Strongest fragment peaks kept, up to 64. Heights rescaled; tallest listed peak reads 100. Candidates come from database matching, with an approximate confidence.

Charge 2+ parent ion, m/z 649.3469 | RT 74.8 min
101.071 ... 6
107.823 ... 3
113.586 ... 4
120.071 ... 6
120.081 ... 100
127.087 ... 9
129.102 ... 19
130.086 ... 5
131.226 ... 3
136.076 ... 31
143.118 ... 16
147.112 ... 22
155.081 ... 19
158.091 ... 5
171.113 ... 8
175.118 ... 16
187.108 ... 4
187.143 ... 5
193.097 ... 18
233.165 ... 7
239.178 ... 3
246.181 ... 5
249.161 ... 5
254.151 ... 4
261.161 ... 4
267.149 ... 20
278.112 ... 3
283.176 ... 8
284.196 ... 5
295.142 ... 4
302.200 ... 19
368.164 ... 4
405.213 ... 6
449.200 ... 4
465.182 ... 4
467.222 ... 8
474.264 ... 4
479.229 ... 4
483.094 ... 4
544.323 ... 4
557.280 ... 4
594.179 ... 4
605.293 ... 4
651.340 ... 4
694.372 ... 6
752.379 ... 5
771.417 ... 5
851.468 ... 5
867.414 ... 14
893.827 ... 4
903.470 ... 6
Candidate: GLLFDTGGYNIK
Certainty: 90%
Competing matches: n/a
Modifications: none; Theoretical neutral mass: 1296.6714 Da; Intensity explained: 48%; Backbone bonds with an ion: 6 of 11; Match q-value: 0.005; Order taken from the database: G1-L2, G7-I11
Peaks accounted for: immonium F = 120.081, y1-H2O = 129.102, y1-NH3 = 130.086, immonium Y = 136.076, a2 = 143.118, y1 = 147.112, b2 = 171.113, YN internal = 278.112, b3 = 284.196, y6 = 651.340, y7 = 752.379, y8 = 867.414

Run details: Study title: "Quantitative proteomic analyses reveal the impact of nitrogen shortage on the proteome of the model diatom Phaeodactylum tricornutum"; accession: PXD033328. The sample comes from Phaeodactylum tricornutum. Sample details: strain: Pt1 CCMP2561; material: cells; time: 7 days. The proteins underwent trypsin digestion. The mass spectrometer used was Q Exactive HF, with HCD as the fragmentation method.